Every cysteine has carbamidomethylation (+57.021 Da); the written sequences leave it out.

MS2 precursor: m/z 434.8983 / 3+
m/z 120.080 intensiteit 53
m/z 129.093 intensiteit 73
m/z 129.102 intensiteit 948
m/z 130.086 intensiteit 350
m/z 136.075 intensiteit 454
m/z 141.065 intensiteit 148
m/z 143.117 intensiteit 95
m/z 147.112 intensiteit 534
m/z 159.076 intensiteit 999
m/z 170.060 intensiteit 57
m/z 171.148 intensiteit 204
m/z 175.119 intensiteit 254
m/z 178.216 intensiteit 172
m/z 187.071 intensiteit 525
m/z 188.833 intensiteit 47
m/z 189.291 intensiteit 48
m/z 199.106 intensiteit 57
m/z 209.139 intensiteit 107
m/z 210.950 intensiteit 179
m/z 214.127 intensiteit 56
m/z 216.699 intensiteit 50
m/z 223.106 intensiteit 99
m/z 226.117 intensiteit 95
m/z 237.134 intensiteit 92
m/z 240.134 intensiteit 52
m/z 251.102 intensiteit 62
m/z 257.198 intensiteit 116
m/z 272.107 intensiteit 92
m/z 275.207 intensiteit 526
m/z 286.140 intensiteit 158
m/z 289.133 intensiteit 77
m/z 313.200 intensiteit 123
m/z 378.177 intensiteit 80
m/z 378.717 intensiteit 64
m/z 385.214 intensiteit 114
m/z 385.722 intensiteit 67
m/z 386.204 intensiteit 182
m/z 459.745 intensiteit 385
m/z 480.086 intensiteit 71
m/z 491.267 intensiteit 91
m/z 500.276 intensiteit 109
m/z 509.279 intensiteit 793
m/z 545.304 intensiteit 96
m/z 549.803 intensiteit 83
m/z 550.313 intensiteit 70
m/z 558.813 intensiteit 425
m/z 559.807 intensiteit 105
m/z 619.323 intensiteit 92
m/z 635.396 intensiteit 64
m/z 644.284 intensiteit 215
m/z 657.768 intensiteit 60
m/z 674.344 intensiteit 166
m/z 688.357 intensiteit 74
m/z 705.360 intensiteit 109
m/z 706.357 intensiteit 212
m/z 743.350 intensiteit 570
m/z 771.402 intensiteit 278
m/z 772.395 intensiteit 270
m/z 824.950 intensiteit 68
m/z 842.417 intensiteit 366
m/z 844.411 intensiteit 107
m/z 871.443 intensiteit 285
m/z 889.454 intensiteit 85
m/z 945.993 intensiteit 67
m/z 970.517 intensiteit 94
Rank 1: DAVVGRPSMDKK
Probability: 99%
PTMs: none; Theoretical neutral mass: 1301.6762 Da; Bonds covered: 6 of 11; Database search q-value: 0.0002; Taxon: Homo sapiens; Order not fixed by the main ion series: D1-A2, G5-R6, P7-D10
Marked peaks:
  129.102 y1-H2O+
  130.086 y1-NH3+
  147.112 y1+
  159.076 a2+
  187.071 b2+
  257.198 y2-H2O+
  275.207 y2+
  286.140 b3+
  313.200 int VGR
  459.745 y8++
  500.276 y9-H2O++
  509.279 y9++
  549.803 y10-H2O++
  558.813 y10++
  705.360 y6+

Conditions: Organism: Homo sapiens. Sample details: material: retinal pigment epithelium, organelle-enriched fraction; clinical group: no AMD (Minnesota Grading System stage 1). Cleavage enzyme: trypsin. The data come from Orbitrap Fusion Lumos.